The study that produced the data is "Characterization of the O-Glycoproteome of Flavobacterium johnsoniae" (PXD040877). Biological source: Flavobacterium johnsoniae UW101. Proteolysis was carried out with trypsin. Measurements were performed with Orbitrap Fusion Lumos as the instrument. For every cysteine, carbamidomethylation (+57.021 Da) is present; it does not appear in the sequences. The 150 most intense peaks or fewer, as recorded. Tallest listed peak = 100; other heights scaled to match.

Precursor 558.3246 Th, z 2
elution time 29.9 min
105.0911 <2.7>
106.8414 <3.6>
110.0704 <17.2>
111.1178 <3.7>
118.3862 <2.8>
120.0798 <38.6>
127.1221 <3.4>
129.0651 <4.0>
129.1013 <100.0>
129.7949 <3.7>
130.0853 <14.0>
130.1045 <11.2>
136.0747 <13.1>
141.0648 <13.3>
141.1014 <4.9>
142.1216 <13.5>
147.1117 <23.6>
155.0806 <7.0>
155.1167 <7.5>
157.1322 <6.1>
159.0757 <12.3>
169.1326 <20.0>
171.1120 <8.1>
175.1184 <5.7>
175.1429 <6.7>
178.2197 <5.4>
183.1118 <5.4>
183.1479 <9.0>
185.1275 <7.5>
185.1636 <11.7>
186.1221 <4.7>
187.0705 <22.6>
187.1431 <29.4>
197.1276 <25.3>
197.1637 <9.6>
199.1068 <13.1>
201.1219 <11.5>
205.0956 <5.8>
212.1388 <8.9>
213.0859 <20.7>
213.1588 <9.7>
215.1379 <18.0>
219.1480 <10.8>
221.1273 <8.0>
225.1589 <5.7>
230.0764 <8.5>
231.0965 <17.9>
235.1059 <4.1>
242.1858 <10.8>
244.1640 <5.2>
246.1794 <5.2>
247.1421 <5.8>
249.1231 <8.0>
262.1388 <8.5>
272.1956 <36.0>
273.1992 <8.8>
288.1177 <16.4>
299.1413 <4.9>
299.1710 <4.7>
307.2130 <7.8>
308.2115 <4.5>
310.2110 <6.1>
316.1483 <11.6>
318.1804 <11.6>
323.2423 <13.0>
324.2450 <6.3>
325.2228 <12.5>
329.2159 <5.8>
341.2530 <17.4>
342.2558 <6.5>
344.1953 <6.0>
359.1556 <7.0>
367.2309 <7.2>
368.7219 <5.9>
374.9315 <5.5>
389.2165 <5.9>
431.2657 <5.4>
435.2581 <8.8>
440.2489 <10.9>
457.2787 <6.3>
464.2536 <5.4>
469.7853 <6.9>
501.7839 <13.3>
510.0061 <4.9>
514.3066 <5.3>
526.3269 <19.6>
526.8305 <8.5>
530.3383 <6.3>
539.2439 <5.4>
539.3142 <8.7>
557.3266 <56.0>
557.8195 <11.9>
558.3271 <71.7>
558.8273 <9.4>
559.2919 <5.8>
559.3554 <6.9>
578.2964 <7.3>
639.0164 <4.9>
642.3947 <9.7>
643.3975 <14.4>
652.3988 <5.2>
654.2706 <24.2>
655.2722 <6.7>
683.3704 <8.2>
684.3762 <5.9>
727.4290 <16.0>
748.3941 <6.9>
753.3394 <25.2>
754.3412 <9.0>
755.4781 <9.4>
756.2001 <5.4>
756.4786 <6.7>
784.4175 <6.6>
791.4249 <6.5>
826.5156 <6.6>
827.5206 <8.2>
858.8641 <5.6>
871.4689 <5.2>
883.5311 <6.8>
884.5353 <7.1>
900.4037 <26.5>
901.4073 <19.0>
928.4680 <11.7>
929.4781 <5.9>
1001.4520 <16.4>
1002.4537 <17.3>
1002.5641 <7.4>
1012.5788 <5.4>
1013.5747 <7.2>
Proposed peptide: unassigned
Observed mass: 1114.635 Da